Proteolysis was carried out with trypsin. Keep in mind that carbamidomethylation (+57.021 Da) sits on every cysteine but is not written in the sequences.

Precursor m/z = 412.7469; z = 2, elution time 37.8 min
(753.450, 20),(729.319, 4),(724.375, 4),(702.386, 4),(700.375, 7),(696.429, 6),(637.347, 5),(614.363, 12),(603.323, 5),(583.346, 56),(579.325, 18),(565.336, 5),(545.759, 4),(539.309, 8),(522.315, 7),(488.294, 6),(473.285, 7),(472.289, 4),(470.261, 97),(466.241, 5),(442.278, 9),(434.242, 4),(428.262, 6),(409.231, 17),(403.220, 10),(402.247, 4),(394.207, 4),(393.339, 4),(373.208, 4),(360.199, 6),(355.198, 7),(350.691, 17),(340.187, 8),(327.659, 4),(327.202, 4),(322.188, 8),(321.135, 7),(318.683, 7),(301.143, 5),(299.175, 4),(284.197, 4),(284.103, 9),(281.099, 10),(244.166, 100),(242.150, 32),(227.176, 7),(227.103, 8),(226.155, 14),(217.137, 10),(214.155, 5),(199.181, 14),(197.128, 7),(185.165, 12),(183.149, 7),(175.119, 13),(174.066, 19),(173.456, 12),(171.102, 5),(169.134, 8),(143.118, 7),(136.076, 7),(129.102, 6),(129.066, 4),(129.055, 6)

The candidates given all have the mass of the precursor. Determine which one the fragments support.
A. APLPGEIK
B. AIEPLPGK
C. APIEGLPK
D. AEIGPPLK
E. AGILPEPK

Answer: E (AGILPEPK).

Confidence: 99%
Labelled peaks: 129.066 b2, 129.102 y1-H2O, 199.181 IL-CO internal, 214.155 a3, 226.155 y2-H2O, 227.103 PE internal, 227.176 IL internal, 242.150 b3, 244.166 y2, 284.197 GIL internal, 340.187 LPE internal, 355.198 y3-H2O, 373.208 y3, 470.261 y4, 565.336 y5-H2O, 583.346 y5, 696.429 y6, 753.450 y7